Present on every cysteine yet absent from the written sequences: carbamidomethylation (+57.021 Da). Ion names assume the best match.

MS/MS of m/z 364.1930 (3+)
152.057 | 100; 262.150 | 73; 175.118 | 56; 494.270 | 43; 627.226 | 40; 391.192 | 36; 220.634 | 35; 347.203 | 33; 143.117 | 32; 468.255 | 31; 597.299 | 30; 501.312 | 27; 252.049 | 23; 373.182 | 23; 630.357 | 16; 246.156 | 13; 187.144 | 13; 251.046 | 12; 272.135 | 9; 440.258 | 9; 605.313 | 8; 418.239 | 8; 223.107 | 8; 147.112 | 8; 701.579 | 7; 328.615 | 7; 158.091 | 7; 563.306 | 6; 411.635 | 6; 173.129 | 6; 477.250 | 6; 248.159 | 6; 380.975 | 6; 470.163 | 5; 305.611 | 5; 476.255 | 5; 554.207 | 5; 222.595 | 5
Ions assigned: [(175.118, "y1"), (494.270, "y4"), (347.203, "y3"), (468.255, "b4"), (597.299, "b5"), (246.156, "y2"), (272.135, "b2"), (440.258, "a4"), (158.091, "y1-NH3"), (477.250, "y4-NH3"), (476.255, "y4-H2O")]
Call: N[Deamidated]RPVEFTAR - 0.98
Formula: C47H75N15O15; Mass error: +0.4 ppm; Share of listed intensity explained: 31%; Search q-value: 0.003; Observed mass: 1089.557 Da; Order not shown by the fragments: N1-R2, P3-V4

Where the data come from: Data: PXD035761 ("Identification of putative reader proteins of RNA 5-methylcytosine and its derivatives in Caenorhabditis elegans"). In terms of species, the sample is from Caenorhabditis elegans. Recorded for this sample: material: whole worm lysate, RNA bait pulldown; time: gravid adult; medium: NGM plates with E. coli HB101. The proteins had been digested by trypsin. Instrument: Q Exactive. Fragments with a clear isotope pattern were recalculated as singly charged ions.